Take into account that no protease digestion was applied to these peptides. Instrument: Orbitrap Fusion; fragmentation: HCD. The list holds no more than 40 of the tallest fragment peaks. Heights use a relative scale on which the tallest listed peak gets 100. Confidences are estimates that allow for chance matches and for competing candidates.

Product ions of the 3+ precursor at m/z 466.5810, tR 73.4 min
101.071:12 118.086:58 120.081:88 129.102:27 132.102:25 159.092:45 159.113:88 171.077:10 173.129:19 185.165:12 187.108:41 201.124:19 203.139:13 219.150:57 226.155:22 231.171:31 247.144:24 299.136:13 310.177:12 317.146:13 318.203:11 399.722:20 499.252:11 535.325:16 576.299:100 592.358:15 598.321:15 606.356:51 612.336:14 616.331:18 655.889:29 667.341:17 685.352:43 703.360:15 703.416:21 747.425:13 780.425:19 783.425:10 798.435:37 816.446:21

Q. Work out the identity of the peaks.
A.
y2 +KY 310.177
y4 +PK 535.325
y5 +A 606.356
y6 +P 703.416
y9 2+ +FDW 576.299
b2 +FV 247.144
a2 219.150
immonium F 120.081
immonium W 159.092

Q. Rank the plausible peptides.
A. FVFDWPAPKKY
Estimated confidence: 0.99
Alternatives: none

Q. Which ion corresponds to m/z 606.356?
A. The peak at m/z 606.356 comes from y5, that is, the last 5 residues (APKKY), charge 1+.